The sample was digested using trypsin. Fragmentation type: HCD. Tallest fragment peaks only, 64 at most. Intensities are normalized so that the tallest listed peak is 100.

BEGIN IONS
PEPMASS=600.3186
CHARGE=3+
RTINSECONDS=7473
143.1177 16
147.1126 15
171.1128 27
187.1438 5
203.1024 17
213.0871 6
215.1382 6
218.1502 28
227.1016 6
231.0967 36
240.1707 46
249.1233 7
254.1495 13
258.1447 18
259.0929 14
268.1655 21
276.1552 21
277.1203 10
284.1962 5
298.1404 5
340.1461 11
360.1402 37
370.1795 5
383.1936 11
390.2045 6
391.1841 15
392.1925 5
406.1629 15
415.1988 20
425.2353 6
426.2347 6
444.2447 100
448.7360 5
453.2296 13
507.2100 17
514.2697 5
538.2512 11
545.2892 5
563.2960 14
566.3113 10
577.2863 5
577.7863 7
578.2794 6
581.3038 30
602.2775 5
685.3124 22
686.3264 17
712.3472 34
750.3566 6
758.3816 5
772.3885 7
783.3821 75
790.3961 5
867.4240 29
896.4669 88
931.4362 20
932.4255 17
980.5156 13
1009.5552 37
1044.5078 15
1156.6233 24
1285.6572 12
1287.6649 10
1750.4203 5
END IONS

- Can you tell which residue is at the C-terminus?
  Lysine (K)

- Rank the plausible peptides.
  LGLTEEFILAMHPEAK
Match confidence: 0.99

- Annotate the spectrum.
  444.2447 → y4
896.4669 → y8
783.3821 → y7
1009.5552 → y9
360.1402 → TEE internal
231.0967 → TE internal
712.3472 → y6
581.3038 → y5
218.1502 → y2
171.1128 → b2
1156.6233 → y10
507.2100 → TEEF internal
203.1024 → TE-CO internal
143.1177 → a2
147.1126 → y1
406.1629 → EEF internal
563.2960 → y5-H2O
259.0929 → EE internal
453.2296 → LAMH internal
1285.6572 → y11
383.1936 → y7-H2O++
340.1461 → AMH internal
277.1203 → EF internal
249.1233 → EF-CO internal
772.3885 → b7-H2O
215.1382 → LT internal
213.0871 → TE-H2O internal
426.2347 → y4-H2O
390.2045 → EFI internal
227.1016 → PE internal
298.1404 → PEA internal
284.1962 → b3
448.7360 → y8++
758.3816 → y13++
187.1438 → LT-CO internal
392.1925 → y7++
790.3961 → b7

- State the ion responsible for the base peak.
  m/z 444.2447 represents y4, namely the last 4 residues (PEAK), charge 1+.

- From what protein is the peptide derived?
  3-ketoacyl-ACP reductase (B9G79_16280, A0A1Z3NC12, Bdellovibrio bacteriovorus), residues 188 to 203.